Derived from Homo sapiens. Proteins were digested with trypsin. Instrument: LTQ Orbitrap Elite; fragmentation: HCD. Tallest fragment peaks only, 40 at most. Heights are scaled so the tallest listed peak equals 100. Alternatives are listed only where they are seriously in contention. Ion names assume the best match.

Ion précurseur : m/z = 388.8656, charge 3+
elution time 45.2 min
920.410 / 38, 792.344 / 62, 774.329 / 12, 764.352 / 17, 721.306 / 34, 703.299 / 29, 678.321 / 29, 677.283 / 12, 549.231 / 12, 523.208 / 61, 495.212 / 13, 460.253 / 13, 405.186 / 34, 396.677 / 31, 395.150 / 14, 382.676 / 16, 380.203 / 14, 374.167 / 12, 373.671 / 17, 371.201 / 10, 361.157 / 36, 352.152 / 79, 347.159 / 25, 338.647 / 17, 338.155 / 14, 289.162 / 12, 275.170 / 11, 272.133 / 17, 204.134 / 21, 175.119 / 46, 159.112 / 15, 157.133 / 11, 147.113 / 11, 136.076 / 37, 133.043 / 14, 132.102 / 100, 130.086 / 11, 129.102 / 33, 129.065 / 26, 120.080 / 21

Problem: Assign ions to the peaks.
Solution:
- 132.102: y1
- 129.065: b2
- 523.208: b5
- 721.306: b7
- 361.157: b7 2+
- 792.344: b8
- 396.677: b8 2+
- 920.410: b9
- 703.299: b7-H2O
- 352.152: b7-H2O 2+
- 774.329: b8-H2O
- 495.212: a5
- 764.352: a8
- 395.150: internal PHC[Carbamidomethyl]
- 133.043: imm. C(cam)

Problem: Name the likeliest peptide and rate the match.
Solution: AGPHC[Carbamidomethyl]PTAQLI
Assignment confidence: 0.99